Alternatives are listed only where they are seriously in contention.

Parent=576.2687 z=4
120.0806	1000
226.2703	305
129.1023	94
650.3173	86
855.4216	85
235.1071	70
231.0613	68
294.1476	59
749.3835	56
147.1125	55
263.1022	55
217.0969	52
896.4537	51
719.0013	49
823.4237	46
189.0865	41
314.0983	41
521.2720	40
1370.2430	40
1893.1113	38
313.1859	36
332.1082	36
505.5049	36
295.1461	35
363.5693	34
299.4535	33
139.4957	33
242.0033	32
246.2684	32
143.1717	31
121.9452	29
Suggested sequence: FDDTNPSKEKDEFVENIM(ox)K
Posterior probability: 99%
Elemental formula: C99H152N24O37S | Precursor mass error: -0.6 ppm | Matched intensity: 71% | Bond coverage: 9 of 18 | Neutral mass: 2301.046 Da | Residues whose order the peaks leave open: D3-N5, P6-E12, N16-I17
What each peak is: imm F 120.0806, y1-H2O 129.1023, y1 147.1125, internal-DD 231.0613, a2 235.1071, b2 263.1022, y2 294.1476, internal-PSK 313.1859, internal-DDT-H2O 314.0983, internal-DDT 332.1082, y4 521.2720, y5 650.3173, y18^3 719.0013, y6 749.3835, y14-CH4SO^2 823.4237, y14^2 855.4216, y7 896.4537

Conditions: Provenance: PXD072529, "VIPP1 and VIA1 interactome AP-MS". The study's record names Synechocystis sp. PCC 6803 and Chlamydomonas reinhardtii. Experimental condition: extract: co-immunoprecipitation eluate, in-gel trypsin digest. The peptides come from proteins digested with trypsin. Ion dissociation was performed by HCD.